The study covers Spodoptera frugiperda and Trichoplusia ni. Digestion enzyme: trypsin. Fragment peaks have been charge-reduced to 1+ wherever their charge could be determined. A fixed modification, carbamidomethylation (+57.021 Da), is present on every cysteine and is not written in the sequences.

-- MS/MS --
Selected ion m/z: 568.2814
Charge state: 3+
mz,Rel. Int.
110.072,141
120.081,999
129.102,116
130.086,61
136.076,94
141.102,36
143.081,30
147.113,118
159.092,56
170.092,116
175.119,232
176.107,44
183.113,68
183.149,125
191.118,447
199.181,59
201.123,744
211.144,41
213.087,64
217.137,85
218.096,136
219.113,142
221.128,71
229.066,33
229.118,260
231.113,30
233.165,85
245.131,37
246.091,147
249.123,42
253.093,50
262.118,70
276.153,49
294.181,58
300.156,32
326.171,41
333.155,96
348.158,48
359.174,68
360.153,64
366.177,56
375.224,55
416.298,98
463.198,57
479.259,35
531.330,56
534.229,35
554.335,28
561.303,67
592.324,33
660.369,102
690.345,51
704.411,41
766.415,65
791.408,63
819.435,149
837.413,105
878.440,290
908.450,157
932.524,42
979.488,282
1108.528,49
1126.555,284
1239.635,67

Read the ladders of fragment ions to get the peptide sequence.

Precursor m/z 568.2814, charge 3+, neutral mass 1701.822 Da.

For the y series, read from the C-terminus and start from water plus a proton (19.018):
y1 175.119: +156.101 = R
y3 416.298: +241.179 = perhaps K + L/I (order unknown)
y4 531.330: +115.032 = D
y5 660.369: +129.039 = E
y6 791.408: +131.039 = M
y7 878.440: +87.032 = S
y8 979.488: +101.048 = T
y9 1126.555: +147.067 = F
y10 1239.635: +113.080 = L/I
MH+ minus the last y ion: 463.19 = a stretch of undetermined residues

b series read N-terminus first; origin at a proton (1.007):
b2 219.113: +218.106 = perhaps A + F (order unknown)
b3 333.155: +114.042 = N

Given the precursor mass, the b ion at 333.155 and the y ion at 1239.635 break bonds that are 131.05 apart: M

Sequence with mass gaps: [218.106 Da]NMLFTSMED[241.179 Da]R. I and L are not distinguished.

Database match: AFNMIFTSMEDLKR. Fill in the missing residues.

AF weighs 218.106, for the gap of 218.106.
LK weighs 241.179, for the gap of 241.179.
Total: 1701.822 Da calculated, 1701.822 Da from the precursor.

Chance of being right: 0.99
Fragment assignments: y1 (175.119), y3 (416.298), y4 (531.330), y5 (660.369), y6 (791.408), y7 (878.440), y8 (979.488), y9 (1126.555), y10 (1239.635), b2 (219.113), b3 (333.155), a2 (191.118), internal DL-CO (201.123), internal MI-CO (217.137), internal NM-CO (218.096), internal FT-CO (221.128), internal DL (229.118), internal FT-H2O (231.113), internal MI (245.131), internal NM (246.091), internal FT (249.123), internal FN (262.118), internal NMI (359.174), F immonium (120.081)